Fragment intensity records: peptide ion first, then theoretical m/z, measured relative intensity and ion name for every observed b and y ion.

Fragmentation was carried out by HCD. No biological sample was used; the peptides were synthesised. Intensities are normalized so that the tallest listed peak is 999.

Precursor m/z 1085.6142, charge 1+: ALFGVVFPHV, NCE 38
1. 255.145 999 y2
2. 352.198 604 y3
3. 389.218 304 b4
4. 488.287 180 b5
5. 185.128 128 b2
6. 332.197 82 b3
7. 499.266 40 y4
8. 587.355 26 b6
9. 598.335 18 y5

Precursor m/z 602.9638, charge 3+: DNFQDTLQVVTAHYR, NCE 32
1. 746.394 999 y6
2. 647.326 980 y5
3. 845.463 944 y7
4. 230.077 857 b2
5. 973.521 427 y8
6. 475.241 336 y3
7. 546.278 310 y4
8. 651.844 290 y11^2
9. 594.330 264 y10^2
10. 377.146 244 b3
11. 175.119 243 y1
12. 338.182 205 y2
13. 487.264 156 y8^2
14. 373.701 134 y6^2
15. 543.806 134 y9^2
16. 789.407 117 y13^2
17. 1086.605 109 y9
18. 324.167 74 y5^2
19. 715.873 64 y12^2
20. 1302.680 63 y11
21. 238.124 59 y3^2

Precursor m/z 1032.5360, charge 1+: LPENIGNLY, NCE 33
1. 454.230 999 b4
2. 567.314 217 b5
3. 738.378 203 b7
4. 211.144 145 b2
5. 340.187 142 b3
6. 409.208 134 y3
7. 693.357 114 y6
8. 624.335 72 b6
9. 851.462 51 b8
10. 579.314 47 y5
11. 919.452 40 y8
12. 295.165 38 y2
13. 466.230 37 y4
14. 182.081 8 y1
15. 822.399 4 y7

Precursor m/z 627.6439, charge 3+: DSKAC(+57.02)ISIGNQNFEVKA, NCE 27
1. 218.150 999 y2
2. 1006.495 887 y9
3. 762.345 837 b7
4. 381.676 544 b7^2
5. 675.313 470 b6
6. 562.229 432 b5
7. 707.372 391 y6
8. 593.329 295 y5
9. 317.218 279 y3
10. 949.474 263 y8
11. 560.293 236 y10^2
12. 446.261 226 y4
13. 835.431 221 y7
14. 875.429 207 b8
15. 932.451 169 b9
16. 587.780 168 b11^2
17. 1119.579 126 y10
18. 466.729 108 b9^2
19. 475.241 105 y8^2
20. 402.198 104 b4
21. 718.335 92 b13^2
22. 503.751 80 y9^2
23. 1046.494 61 b10
24. 1206.611 51 y11
25. 338.160 50 b6^2
26. 203.066 49 b2
27. 418.219 48 y7^2
28. 644.801 46 b12^2
29. 331.161 37 b3

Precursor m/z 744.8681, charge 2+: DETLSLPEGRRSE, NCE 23
1. 687.355 999 y12^2
2. 622.833 318 y11^2
3. 604.316 84 y5
4. 627.826 79 b11^2
5. 671.341 49 b12^2
6. 346.124 46 b3
7. 472.251 39 y8^2
8. 830.411 31 y7
9. 659.325 28 b6
10. 245.077 24 b2
11. 572.309 23 y10^2
12. 459.209 17 b4
13. 391.194 17 y3
14. 415.709 16 y7^2
15. 148.060 15 y1

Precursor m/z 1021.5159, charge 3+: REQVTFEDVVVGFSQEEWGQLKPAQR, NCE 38
1. 1005.464 999 b8
2. 471.267 877 y4
3. 1104.532 390 b9
4. 897.526 330 y8
5. 1203.600 279 b10
6. 1083.606 252 y9
7. 599.362 186 y5
8. 712.446 169 y6
9. 175.119 157 y1
10. 1341.691 145 y11
11. 1212.648 139 y10
12. 1302.669 135 b11
13. 1359.690 130 b12
14. 614.326 121 b5
15. 890.437 110 b7
16. 513.278 108 b4
17. 761.394 106 b6
18. 1556.782 86 y13
19. 1760.871 86 y15
20. 503.235 80 b8^2
21. 286.151 57 b2
22. 1469.750 56 y12
23. 374.215 44 y3
24. 840.505 43 y7
25. 552.770 43 b9^2
26. 414.210 40 b3
27. 1453.720 39 y25^2
28. 449.267 34 y8^2
29. 307.666 33 b5^2
30. 602.304 30 b10^2
31. 1593.791 26 b14
32. 852.429 26 y14^2

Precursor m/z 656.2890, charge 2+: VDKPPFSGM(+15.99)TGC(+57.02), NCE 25
1. 969.380 999 y9
2. 179.048 309 y1
3. 236.070 233 y2
4. 1133.530 231 b11
5. 1076.508 189 b10
6. 337.118 164 y3
7. 343.198 161 b3
8. 628.207 124 y6
9. 975.460 117 b9
10. 1212.502 108 y11
11. 549.241 103 y10^2
12. 1097.475 85 y10
13. 215.103 85 b2
14. 684.372 81 b6
15. 872.328 81 y8
16. 541.174 78 y5
17. 771.404 71 b7
18. 538.758 55 b10^2
19. 567.268 50 b11^2
20. 440.250 43 b4

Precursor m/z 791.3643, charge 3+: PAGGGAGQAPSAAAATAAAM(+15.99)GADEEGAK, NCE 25
1. 1065.452 999 y11
2. 994.415 966 y10
3. 776.342 826 y8
4. 923.378 770 y9
5. 667.316 460 b9
6. 1136.489 338 y12
7. 1237.536 301 y13
8. 1135.549 271 b15
9. 533.257 264 y5
10. 993.475 259 b13
11. 1064.512 211 b14
12. 648.284 203 y6
13. 719.321 188 y7
14. 596.279 187 b8
15. 764.369 158 b10
16. 275.171 155 y3
17. 922.438 155 b12
18. 147.113 133 y1
19. 1308.574 112 y14
20. 1307.634 94 b17
21. 1236.597 54 b16
22. 404.214 51 y4
23. 1378.671 44 b18
24. 853.388 43 y19^2
25. 411.199 43 b6
26. 226.119 38 b3
27. 851.401 36 b11
28. 462.192 35 y9^2
29. 1449.708 35 b19

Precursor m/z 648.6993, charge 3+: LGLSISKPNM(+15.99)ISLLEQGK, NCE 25
1. 830.951 999 y15^2
2. 730.893 602 y13^2
3. 916.003 499 y17^2
4. 787.435 447 y14^2
5. 774.436 252 y7
6. 887.493 240 y16^2
7. 171.113 239 b2
8. 687.376 198 y12^2
9. 284.197 187 b3
10. 623.329 155 y11^2
11. 371.229 151 b4
12. 147.113 110 y1
13. 529.289 106 b10^2
14. 204.134 95 y2
15. 574.320 85 y5
16. 461.235 79 y4
17. 1245.651 75 y11
18. 332.193 56 y3
19. 1057.571 42 b10
20. 484.313 38 b5
21. 685.889 24 b13^2

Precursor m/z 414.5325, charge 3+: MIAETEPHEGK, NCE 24
1. 567.289 999 y5
2. 499.233 962 y9^2
3. 797.379 877 y7
4. 245.132 347 b2
5. 399.193 315 y7^2
6. 555.775 238 y10^2
7. 284.148 214 y5^2
8. 926.421 189 y8
9. 455.210 171 b8^2
10. 696.331 164 y6
11. 204.134 143 y2
12. 463.714 143 y8^2
13. 997.458 102 y9
14. 470.236 98 y4
15. 333.177 91 y3
16. 147.113 62 y1
17. 316.169 27 b3
18. 909.413 24 b8